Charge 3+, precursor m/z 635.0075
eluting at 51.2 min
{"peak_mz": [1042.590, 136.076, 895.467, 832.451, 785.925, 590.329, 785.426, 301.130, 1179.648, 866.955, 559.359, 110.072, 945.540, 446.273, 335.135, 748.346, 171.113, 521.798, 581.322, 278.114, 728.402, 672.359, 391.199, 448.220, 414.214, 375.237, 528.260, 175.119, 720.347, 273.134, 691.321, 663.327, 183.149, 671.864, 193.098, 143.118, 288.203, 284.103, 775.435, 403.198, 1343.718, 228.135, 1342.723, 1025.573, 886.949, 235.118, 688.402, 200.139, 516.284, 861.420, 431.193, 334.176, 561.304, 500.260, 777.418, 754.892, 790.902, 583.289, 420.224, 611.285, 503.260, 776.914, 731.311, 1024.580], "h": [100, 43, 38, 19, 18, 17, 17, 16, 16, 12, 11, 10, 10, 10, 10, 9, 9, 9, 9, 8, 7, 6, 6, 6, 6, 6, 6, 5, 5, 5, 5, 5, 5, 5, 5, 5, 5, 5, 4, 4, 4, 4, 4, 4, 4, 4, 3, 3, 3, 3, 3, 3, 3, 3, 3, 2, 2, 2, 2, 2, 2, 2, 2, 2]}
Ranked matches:
1) LGYNLYHPLGSELASIR, probability 0.99
Formula: C87H135N23O25
Matched intensity: 88%
Protein: Plasmalemma vesicle-associated protein (PLVAP, Q9BX97)
Taxon: Homo sapiens
Order not shown by the fragments: none
Fragment ions:
175.119  y(1)
288.203  y(2)
375.237  y(3)
446.273  y(4)
559.359  y(5)
688.402  y(6)
775.435  y(7)
832.451  y(8)
945.540  y(9)
1042.590  y(10)
521.798  y(10) 2+
1179.648  y(11)
590.329  y(11) 2+
1342.723  y(12)
671.864  y(12) 2+
728.402  y(13) 2+
785.426  y(14) 2+
866.955  y(15) 2+
895.467  y(16) 2+
171.113  b(2)
334.176  b(3)
448.220  b(4)
561.304  b(5)
861.420  b(7)
1024.580  y(10)-H2O
1025.573  y(10)-NH3
581.322  y(11)-H2O 2+
776.914  y(14)-NH3 2+
886.949  y(16)-NH3 2+
431.193  b(4)-NH3
143.118  a(2)
420.224  a(4)
200.139  int(NL-CO)
228.135  int(NL)
235.118  int(HP)
273.134  int(YH-CO)
278.114  int(YN)
301.130  int(YH)
335.135  int(GYN)
391.199  int(YNL)
414.214  int(LYH)
528.260  int(NLYH)
110.072  imm H
136.076  imm Y
777.418  y(14)-NH3 2+ M+1
785.925  y(14) 2+ M+1
1343.718  y(12) M+1

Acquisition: Sample from Homo sapiens. The technique used to fragment the peptides was HCD.